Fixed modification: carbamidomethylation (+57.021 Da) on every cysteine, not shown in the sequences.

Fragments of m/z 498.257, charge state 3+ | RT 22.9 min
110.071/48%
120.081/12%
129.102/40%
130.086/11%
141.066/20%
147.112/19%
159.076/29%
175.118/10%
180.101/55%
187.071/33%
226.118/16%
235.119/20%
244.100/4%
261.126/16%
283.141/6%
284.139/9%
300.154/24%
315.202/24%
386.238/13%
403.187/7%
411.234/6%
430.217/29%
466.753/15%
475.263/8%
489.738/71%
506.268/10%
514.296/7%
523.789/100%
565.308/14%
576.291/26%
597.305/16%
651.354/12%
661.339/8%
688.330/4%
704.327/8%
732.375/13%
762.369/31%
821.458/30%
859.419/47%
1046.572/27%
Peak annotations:
y1+ +K 147.112
y3+ +PA 315.202
y4+ +A 386.238
y5+ +Q 514.296
y6+ +H 651.354
y8+ +GL 821.458
y8++ 411.234
y9++ +Q 475.263
y10+ +P 1046.572
y10++ 523.789
y11++ +M[+15.9949] 597.305
b2+ +GE 187.071
b3+ +I 300.154
y1-H2O+ 129.102
y1-NH3+ 130.086
y9-NH3++ 466.753
y11-CH4SO++ 565.308
a2+ 159.076
internal PQ 226.118
internal IM[+15.9949] 261.126
internal PQG 283.141
internal PQGLHQ 661.339
imm(H) 110.071
Peptide call: GEIM[+15.9949]PQGLHQAPAK
Probability correct: 99%
Could also be: none close
Molecular formula: C64H105N19O20S; Matched intensity: 58%; Bond coverage: 10 of 13; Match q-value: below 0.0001; Source protein: 60S ribosomal protein L13 (100116342, K7IV97); Protein positions: 150-163; Precursor neutral mass: 1491.749 Da; Residues the ladder does not order: G1-E2, G7-L8, P12-A13

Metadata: Species of origin: Nasonia vitripennis. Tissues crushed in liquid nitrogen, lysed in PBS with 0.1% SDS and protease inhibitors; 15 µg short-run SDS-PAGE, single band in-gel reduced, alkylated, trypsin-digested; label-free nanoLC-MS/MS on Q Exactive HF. Proteolysis was carried out with trypsin. Instrument | Q Exactive HF.